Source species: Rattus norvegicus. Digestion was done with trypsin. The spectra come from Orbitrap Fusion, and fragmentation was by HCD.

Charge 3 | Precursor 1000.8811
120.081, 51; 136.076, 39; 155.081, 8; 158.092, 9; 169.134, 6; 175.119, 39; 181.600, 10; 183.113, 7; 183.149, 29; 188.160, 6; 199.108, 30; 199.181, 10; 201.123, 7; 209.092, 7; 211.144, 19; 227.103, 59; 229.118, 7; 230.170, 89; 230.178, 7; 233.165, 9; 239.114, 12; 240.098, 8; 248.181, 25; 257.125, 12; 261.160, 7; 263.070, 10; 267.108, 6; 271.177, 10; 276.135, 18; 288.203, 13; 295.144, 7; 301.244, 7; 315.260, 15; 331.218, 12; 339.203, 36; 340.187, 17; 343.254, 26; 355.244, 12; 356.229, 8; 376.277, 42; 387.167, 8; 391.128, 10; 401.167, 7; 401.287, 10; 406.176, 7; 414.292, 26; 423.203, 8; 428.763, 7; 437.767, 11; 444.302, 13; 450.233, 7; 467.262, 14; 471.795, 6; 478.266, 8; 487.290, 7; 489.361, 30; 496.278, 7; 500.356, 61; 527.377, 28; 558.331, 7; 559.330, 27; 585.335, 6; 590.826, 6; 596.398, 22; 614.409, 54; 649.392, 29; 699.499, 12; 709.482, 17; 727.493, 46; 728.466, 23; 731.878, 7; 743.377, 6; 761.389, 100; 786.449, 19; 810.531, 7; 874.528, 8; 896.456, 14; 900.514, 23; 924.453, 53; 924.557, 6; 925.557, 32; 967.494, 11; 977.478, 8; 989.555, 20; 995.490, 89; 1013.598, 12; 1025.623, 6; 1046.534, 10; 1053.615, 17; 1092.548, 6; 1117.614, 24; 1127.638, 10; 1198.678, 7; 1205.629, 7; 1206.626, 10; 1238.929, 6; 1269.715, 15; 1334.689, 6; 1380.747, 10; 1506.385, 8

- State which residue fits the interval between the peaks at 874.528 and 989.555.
  Delta = 115.027; match: aspartate (D) (residue mass 115.027).

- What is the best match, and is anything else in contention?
  (tmt)-IALSLM(ox)DQPELFQAANLGDLDVLLR, very high, 99%

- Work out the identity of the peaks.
  tag ion = 230.17, y_4 = 500.36, b_4 = 614.41, F immonium = 120.08, b_5 = 727.49, y_1 = 175.12, b_7-CH4SO = 925.56, b_3 = 527.38, b_1 = 343.25, b_2 = 414.29, b_8 = 1117.61, y_6 = 728.47, y_8 = 900.51, b_4-H2O = 596.40, b_7 = 989.56, b_5-H2O = 709.48, internal PEL = 340.19, b_8-CH4SO = 1053.62, y_12 = 1269.72, a_1 = 315.26, y_2 = 288.20, y_9 = 1013.60, a_5 = 699.50, internal AAN = 257.13, y_13-NH3 = 1380.75, y_10 = 1127.64, internal M(ox)DQ = 391.13, y_2-NH3 = 271.18, y_3 = 401.29, y_1-NH3 = 158.09, b_6 = 874.53, y_11 = 1198.68, b_6-CH4SO = 810.53, internal GDLD = 401.17
Probably co-isolated: (tmt)-TLDSDYAPLQQFFVVMEHC(cam)LK(tmt)/3 at m/z 1000.52, with y_1 = 376.28, b_2 = 444.30, y_2 = 489.36, b_3 = 559.33, y_3 = 649.39, b_5 = 761.39, y_4 = 786.45, b_6 = 924.45, b_7 = 995.49, y_6 = 1046.53, b_8 = 1092.55, b_9 = 1205.63